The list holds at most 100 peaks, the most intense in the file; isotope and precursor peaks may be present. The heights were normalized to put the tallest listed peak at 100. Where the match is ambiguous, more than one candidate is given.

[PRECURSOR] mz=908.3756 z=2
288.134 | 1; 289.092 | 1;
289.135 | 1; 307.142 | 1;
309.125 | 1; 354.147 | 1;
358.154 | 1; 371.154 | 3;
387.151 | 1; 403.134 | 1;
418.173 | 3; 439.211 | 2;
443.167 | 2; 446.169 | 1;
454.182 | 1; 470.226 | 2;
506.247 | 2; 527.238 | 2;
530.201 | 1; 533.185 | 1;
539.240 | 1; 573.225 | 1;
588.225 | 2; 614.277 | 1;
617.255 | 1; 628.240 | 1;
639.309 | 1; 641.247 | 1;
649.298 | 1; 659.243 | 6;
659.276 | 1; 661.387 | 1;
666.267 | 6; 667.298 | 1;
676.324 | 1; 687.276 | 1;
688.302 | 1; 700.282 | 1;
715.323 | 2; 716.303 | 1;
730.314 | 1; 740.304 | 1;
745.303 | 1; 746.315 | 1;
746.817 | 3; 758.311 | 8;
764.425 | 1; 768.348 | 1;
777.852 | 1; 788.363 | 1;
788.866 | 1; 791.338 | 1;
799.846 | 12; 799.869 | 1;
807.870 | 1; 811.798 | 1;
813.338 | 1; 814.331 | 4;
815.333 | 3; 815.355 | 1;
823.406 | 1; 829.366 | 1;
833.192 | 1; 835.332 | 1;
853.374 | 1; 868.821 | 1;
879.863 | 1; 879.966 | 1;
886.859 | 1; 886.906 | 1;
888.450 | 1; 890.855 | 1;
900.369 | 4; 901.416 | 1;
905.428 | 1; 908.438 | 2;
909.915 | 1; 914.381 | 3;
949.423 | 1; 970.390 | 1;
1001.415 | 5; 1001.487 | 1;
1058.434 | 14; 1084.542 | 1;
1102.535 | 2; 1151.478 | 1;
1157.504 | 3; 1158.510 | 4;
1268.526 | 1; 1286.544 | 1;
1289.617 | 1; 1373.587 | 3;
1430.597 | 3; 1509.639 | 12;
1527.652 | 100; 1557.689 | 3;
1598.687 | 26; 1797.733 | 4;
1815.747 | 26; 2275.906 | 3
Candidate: GC(+57.02)APGSEVGSTFC(+57.02)AQC(+57.02)K
Assignment confidence: 99%
Other contenders: none close
Modified residues: carbamidomethylation on C2, carbamidomethylation on C13 and carbamidomethylation on C16
Molecular formula: C72H114N22O27S3
Calculated mass: 1814.7386 Da
Observed mass: 1814.737 Da
Residues whose order the peaks leave open: C13-Q15, C16-K17
Peak identities: 307.14 [y2 +C(+57.02)K] | 666.27 [y5 +C(+57.02)AQ] | 813.34 [y6 +F] | 914.38 [y7 +T] | 1001.42 [y8 +S] | 1058.43 [y9 +G] | 1157.50 [y10 +V] | 1286.54 [y11 +E] | 1373.59 [y12 +S] | 1430.60 [y13 +G] | 1527.65 [y14 +P] | 1598.69 [y15 +A] | 799.85 [y15^2+] | 879.86 [y16^2+ +C(+57.02)] | 289.09 [b3 +GC(+57.02)A] | 443.17 [b5 +PG] | 530.20 [b6 +S] | 659.24 [b7 +E] | 758.31 [b8 +V] | 418.17 [y3-17] | 1268.53 [y11-18] | 1509.64 [y14-18] | 791.34 [y15-17^2+] | 740.30 [b8-18] | 730.31 [a8] | 1815.75 [prec] | 371.15 [internal-PGSE] | 470.23 [internal-PGSEV] | 1158.51 [y10 isotope]

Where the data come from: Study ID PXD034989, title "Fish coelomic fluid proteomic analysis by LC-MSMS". The proteins had been digested by trypsin. Which instrument? timsTOF Pro.